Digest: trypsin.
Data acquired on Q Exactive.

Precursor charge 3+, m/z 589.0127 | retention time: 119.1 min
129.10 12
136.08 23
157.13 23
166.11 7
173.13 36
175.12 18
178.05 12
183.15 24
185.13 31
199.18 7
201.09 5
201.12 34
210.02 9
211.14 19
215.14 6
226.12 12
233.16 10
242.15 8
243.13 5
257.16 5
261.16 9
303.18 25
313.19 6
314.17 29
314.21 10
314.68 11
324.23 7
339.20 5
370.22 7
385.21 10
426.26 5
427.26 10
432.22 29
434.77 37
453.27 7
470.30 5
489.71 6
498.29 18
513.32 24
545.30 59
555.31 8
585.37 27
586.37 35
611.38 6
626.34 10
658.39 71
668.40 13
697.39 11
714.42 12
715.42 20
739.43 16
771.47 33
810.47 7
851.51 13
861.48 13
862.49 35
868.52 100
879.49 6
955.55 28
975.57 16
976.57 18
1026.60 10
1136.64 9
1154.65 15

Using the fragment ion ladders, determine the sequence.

The precursor has m/z 589.0127 and charge 3+, which gives a neutral mass of 1764.016 Da.

y series | from C-terminus | start H2O + H+ (19.018):
y1 175.12: +156.10 = R
y2 303.18: +128.06 = Q
y3 432.22: +129.04 = E
y4 545.30: +113.08 = L/I
y5 658.39: +113.09 = L/I
y6 771.47: +113.08 = L/I
y7 868.52: +97.05 = P
y8 955.55: +87.03 = S
y9 1026.60: +71.05 = A
y? 1154.65: +128.05 = maybe Q, or A + G; order not shown
Delta (MH+ - last y): 610.37 = residues not identified by this step

We read the b series from the N-terminus, starting from a proton (1.007):
b2 185.13: +184.12 = maybe A + L/I; order not shown
b3 314.17: +129.04 = E
b4 427.26: +113.09 = L/I
b5 498.29: +71.03 = A
b7 668.40: +170.11 = maybe A + V, or G + L/I; order not shown
b8 739.43: +71.03 = A
b9 810.47: +71.04 = A

Joining the ladders at b 498.29 and y 1154.65: 113.09 = L/I
Joining the ladders at b 668.40 and y 1154.65: 57.02 = G

These singly charged ions give only part of the sequence: <gap 184.12>ELALGAASPLLLEQR. L stands for leucine or isoleucine, which have the same mass.

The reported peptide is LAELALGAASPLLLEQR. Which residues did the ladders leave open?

- LA: calculated 184.121, observed 184.12
Whole peptide: calculated 1764.015 Da, measured 1764.016.

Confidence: 99%
Matched peaks:
157.13,a(2)
175.12,y(1)
183.15,internal PL-28
185.13,b(2)
201.09,internal AE
211.14,internal PL
215.14,internal EL-28
242.15,internal ALG
243.13,internal EL
303.18,y(2)
313.19,internal ALGA
314.17,b(3)
324.23,internal PLL
385.21,internal AELA
427.26,b(4)
432.22,y(3)
434.77,y(7)^2
470.30,a(5)
498.29,b(5)
545.30,y(4)
658.39,y(5)
668.40,b(7)
739.43,b(8)
771.47,y(6)
810.47,b(9)
868.52,y(7)
879.49,b(10)-18
955.55,y(8)
1026.60,y(9)
1136.64,y(11)-18
1154.65,y(11)